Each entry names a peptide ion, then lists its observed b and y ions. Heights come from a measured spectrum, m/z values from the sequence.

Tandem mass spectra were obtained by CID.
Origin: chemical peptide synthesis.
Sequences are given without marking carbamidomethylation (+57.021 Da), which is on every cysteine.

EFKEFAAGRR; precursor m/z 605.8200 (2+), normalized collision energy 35
-----
175.119: 10 (y(1)+),
339.196: 10 (y(6)++),
388.242: 10 (y(3)+),
403.717: 6 (y(7)++),
405.213: 6 (b(3)+),
459.279: 13 (y(4)+),
467.764: 16 (y(8)++),
518.764: 6 (b(9)++),
530.316: 13 (y(5)+),
534.256: 13 (b(4)+),
541.299: 100 (y(9)++),
677.384: 23 (y(6)+),
752.361: 3 (b(6)+),
806.427: 10 (y(7)+),
1036.521: 29 (b(9)+)
-----

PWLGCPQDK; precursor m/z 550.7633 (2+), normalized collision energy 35
-----
244.129: 1 (y(4)++),
262.140: 3 (y(2)+),
284.139: 51 (b(2)+),
324.145: 1 (y(5)++),
390.198: 2 (y(3)+),
397.223: 17 (b(3)+),
454.245: 3 (b(4)+),
487.251: 15 (y(4)+),
502.237: 9 (y(8)++),
614.276: 9 (b(5)+),
647.282: 6 (y(5)+),
704.303: 58 (y(6)+),
817.387: 100 (y(7)+),
839.387: 4 (b(7)+),
954.414: 8 (b(8)+),
1003.467: 11 (y(8)+)
-----

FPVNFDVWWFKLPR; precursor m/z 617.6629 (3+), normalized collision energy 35
-----
245.128: 7 (b(2)+),
272.172: 5 (y(2)+),
330.713: 5 (y(5)++),
344.197: 2 (b(3)+),
385.256: 12 (y(3)+),
423.753: 9 (y(6)++),
458.240: 2 (b(4)+),
513.351: 14 (y(4)+),
516.793: 9 (y(7)++),
566.327: 37 (y(8)++),
605.308: 1 (b(5)+),
623.840: 5 (y(9)++),
660.419: 21 (y(5)+),
697.374: 25 (y(10)++),
720.335: 9 (b(6)+),
754.396: 83 (y(11)++),
790.408: 2 (b(12)++),
803.930: 100 (y(12)++),
819.404: 6 (b(7)+),
846.498: 10 (y(6)+),
852.456: 30 (y(13)++),
1005.483: 5 (b(8)+),
1032.578: 4 (y(7)+),
1131.646: 1 (y(8)+),
1191.562: 2 (b(9)+)
-----

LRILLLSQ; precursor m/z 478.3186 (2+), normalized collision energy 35
-----
147.076: 19 (y(1)+),
234.108: 65 (y(2)+),
270.192: 4 (b(2)+),
305.226: 1 (b(5)++),
347.193: 35 (y(3)+),
361.768: 1 (b(6)++),
383.277: 4 (b(3)+),
405.284: 15 (b(7)++),
421.777: 4 (y(7)++),
460.277: 34 (y(4)+),
496.361: 22 (b(4)+),
573.361: 2 (y(5)+),
609.445: 41 (b(5)+),
686.445: 8 (y(6)+),
722.529: 100 (b(6)+),
809.561: 60 (b(7)+),
842.546: 2 (y(7)+)
-----

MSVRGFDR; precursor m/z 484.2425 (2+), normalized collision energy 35
-----
175.119: 43 (y(1)+),
219.080: 2 (b(2)+),
375.206: 3 (y(6)++),
397.187: 1 (b(7)++),
418.722: 2 (y(7)++),
437.214: 2 (y(3)+),
474.249: 19 (b(4)+),
494.236: 9 (y(4)+),
678.339: 3 (b(6)+),
793.366: 100 (b(7)+)
-----

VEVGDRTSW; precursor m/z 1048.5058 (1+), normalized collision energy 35
-----
500.235: 2 (b(5)+),
549.278: 45 (y(4)+),
656.336: 16 (b(6)+),
664.305: 1 (y(5)+),
721.326: 2 (y(6)+),
757.384: 3 (b(7)+),
820.395: 100 (y(7)+),
844.416: 8 (b(8)+),
949.437: 1 (y(8)+)
-----

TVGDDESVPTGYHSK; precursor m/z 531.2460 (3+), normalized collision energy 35
-----
201.123: 6 (b(2)+),
395.198: 13 (y(7)++),
610.283: 1 (y(11)++),
667.797: 1 (y(12)++),
696.307: 100 (y(13)++),
704.273: 1 (b(7)+),
789.389: 8 (y(7)+),
803.342: 2 (b(8)+)
-----

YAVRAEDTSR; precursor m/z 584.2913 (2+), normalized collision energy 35
-----
175.119: 5 (y(1)+),
235.108: 4 (b(2)+),
262.151: 1 (y(2)+),
345.682: 2 (b(6)++),
363.199: 64 (y(3)+),
417.707: 1 (y(7)++),
467.241: 3 (y(8)++),
478.226: 10 (y(4)+),
490.277: 5 (b(4)+),
497.235: 2 (b(9)++),
502.760: 2 (y(9)++),
561.314: 5 (b(5)+),
607.268: 2 (y(5)+),
678.305: 12 (y(6)+),
690.357: 10 (b(6)+),
805.384: 100 (b(7)+),
906.432: 4 (b(8)+),
993.464: 7 (b(9)+)
-----

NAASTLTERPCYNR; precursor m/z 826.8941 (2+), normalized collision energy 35
-----
257.124: 4 (b(3)+),
289.162: 2 (y(2)+),
445.204: 1 (b(5)+),
452.225: 6 (y(3)+),
472.743: 2 (b(9)++),
497.730: 2 (y(7)++),
521.270: 2 (b(10)++),
548.254: 2 (y(8)++),
558.288: 3 (b(6)+),
601.285: 2 (b(11)++),
604.796: 5 (y(9)++),
612.256: 4 (y(4)+),
655.320: 8 (y(10)++),
659.336: 3 (b(7)+),
682.817: 3 (b(12)++),
698.836: 4 (y(11)++),
709.309: 100 (y(5)+),
734.354: 14 (y(12)++),
739.838: 3 (b(13)++),
769.873: 8 (y(13)++),
788.378: 9 (b(8)+),
865.410: 24 (y(6)+),
944.480: 50 (b(9)+),
1095.500: 4 (y(8)+),
1201.563: 5 (b(11)+),
1364.626: 5 (b(12)+),
1396.664: 1 (y(11)+),
1478.669: 22 (b(13)+)
-----